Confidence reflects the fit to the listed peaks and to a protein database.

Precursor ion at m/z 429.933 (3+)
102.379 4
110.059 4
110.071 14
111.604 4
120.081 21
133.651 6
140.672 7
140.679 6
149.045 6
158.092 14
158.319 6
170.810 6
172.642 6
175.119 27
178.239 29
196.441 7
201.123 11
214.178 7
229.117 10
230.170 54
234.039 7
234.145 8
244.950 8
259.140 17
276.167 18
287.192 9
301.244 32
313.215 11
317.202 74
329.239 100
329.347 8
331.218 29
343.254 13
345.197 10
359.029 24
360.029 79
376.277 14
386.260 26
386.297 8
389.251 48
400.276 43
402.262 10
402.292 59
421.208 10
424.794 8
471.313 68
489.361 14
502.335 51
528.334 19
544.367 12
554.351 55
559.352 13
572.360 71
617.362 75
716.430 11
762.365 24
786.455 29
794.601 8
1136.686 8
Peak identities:
y1	175.119
y2	276.167
y3	389.251
y4	502.335
y5	617.362
y6	716.430
b1	329.239
b2	400.276
b3	471.313
b4	572.360
b6	786.455
y1-NH3	158.092
y2-NH3	259.140
b4-H2O	554.351
a1	301.244
a4	544.367
int(TV)	201.123
int(DL)	229.117
whole tag	230.170
Interpretation: [+229.1629]-VAATVDLITR (confidence 0.99)
Modifications: a TMT 6/10/11-plex tag on the N-terminus
Formula: C54[13C]4H103N14[15N]O17
Monoisotopic mass: 1286.7761 Da
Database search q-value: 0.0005
Protein match: Fatty acid synthase (FASN, A0ABI7YDG3)
Protein positions: 2554-2563
Taxon: Felis catus
Order not shown by the fragments: none

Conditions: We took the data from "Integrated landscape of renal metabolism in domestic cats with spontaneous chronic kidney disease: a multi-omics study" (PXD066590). Organism: Felis catus. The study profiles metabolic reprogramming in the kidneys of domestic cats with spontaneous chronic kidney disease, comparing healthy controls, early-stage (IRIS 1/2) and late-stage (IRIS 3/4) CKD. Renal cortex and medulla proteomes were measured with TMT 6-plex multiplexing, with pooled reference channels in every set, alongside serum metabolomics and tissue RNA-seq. Experimental condition: material: kidney medulla. Peptides were generated by digestion with trypsin. The peptides were measured on Orbitrap Fusion Lumos.